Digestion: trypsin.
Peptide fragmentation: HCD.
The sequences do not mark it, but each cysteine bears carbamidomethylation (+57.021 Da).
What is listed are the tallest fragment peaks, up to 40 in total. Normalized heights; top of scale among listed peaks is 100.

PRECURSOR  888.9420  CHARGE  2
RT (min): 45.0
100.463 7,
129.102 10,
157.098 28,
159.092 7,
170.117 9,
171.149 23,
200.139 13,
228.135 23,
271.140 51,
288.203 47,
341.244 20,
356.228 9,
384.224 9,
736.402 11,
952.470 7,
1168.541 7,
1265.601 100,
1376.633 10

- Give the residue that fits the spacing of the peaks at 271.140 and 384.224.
  It works out to 113.084, which fits leucine or isoleucine (L/I) (residue mass 113.084).

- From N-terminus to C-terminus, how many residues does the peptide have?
  It contains 15 residues.

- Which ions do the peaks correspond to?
  288.203 -> y2 | 736.402 -> y6 | 952.470 -> y8 | 1168.541 -> y10 | 1265.601 -> y11 | 157.098 -> b1 | 271.140 -> b2 | 384.224 -> b3 | 1376.633 -> y12-NH3 | 129.102 -> a1 | 356.228 -> a3 | 200.139 -> NI-CO internal | 228.135 -> NI internal

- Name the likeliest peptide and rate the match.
  [Carbamyl]-LNIQPSETDYAVDIR
Confidence: 0.85
Other candidates: none close